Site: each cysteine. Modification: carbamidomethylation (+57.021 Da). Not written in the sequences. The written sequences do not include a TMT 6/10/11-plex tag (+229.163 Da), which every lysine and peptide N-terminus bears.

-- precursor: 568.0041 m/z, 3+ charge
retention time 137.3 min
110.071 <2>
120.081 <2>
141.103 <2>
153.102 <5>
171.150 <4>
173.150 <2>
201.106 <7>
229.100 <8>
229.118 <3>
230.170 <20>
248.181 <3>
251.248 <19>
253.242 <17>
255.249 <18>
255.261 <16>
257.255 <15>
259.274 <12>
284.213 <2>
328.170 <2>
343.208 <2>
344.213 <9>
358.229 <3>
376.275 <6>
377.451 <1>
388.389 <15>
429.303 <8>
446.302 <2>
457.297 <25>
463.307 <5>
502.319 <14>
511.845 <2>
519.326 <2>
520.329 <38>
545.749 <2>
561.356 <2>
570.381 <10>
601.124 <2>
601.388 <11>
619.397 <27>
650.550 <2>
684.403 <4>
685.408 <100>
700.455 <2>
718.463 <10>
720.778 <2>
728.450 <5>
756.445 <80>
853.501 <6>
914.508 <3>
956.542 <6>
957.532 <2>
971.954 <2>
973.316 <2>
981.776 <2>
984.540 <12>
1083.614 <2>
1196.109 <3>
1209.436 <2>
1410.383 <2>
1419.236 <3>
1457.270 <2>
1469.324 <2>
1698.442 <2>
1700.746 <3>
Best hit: NLLDAPMVVGSK - very high, 99%
PTMs: only the fixed ones | Monoisotopic mass: 1700.9901 Da | Explained intensity: 69% | Bonds covered: 11 of 11 | Measured neutral mass: 1700.990 Da | Order not shown by the fragments: none
Identified fragments: int(PM-CO) = 201.11 | int(PM) = 229.10 | int(LD) = 229.12 | cleaved tag = 230.17 | int(PMV) = 328.17 | b1 = 344.21 | y1 = 376.28 | a2 = 429.30 | b2 = 457.30 | y2 = 463.31 | y3-H2O = 502.32 | y3 = 520.33 | b3 = 570.38 | y4-H2O = 601.39 | y4 = 619.40 | b4 = 685.41 | y5-H2O = 700.46 | y5 = 718.46 | a5 = 728.45 | b5 = 756.45 | b6 = 853.50 | a7 = 956.54 | b7 = 984.54 | b8 = 1083.61

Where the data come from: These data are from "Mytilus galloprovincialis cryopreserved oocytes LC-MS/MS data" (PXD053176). Source organism: Mytilus galloprovincialis. Recorded for this sample: material: oocytes; multiplexed conditions: seawater control, DMSO 1.5 M, ethylene glycol 1.5 M, each cryoprotectant with flash freezing or monitored slow freezing; fraction: 6. The proteins had been digested by trypsin. The instrument in this experiment was LTQ Orbitrap Elite.